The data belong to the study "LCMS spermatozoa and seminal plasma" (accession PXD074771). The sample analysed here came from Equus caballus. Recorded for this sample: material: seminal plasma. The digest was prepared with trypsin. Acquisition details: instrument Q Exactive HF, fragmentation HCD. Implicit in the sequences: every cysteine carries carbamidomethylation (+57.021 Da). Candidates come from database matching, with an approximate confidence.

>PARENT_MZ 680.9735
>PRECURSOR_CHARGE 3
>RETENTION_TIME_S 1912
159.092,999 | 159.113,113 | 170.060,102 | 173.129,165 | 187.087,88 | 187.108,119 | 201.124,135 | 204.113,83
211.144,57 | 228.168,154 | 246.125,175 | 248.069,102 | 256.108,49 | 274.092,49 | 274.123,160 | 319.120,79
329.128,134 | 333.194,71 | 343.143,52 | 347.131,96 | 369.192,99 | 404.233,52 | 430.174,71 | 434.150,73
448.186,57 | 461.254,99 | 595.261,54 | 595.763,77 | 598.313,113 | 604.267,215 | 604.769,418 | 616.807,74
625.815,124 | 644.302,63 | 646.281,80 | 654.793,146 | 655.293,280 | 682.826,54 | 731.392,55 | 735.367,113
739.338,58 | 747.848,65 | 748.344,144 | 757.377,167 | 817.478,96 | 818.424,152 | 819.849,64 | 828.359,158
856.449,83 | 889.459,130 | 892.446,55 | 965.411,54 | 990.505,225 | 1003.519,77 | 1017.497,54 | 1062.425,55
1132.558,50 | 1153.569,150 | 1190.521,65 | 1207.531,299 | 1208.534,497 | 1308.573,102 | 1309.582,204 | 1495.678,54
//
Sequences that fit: {"ISWCSVTPN[Ammonia-loss]YDHHGAWK": "70%"}
Observed mass: 2039.899 Da
Peaks accounted for: [(333.194, "y_2"), (404.233, "y_3"), (461.254, "y_4"), (598.313, "y_5"), (735.367, "y_6"), (1207.531, "y_10"), (604.267, "y_10 2+"), (1308.573, "y_11"), (654.793, "y_11 2+"), (747.848, "y_13 2+"), (201.124, "b_2"), (1190.521, "y_10-NH3"), (595.261, "y_10-H2O 2+"), (595.763, "y_10-NH3 2+"), (646.281, "y_11-NH3 2+"), (739.338, "y_13-NH3 2+"), (369.192, "b_3-H2O"), (173.129, "a_2"), (434.150, "int(SWC)"), (448.186, "int(CSVT)"), (159.092, "imm W")]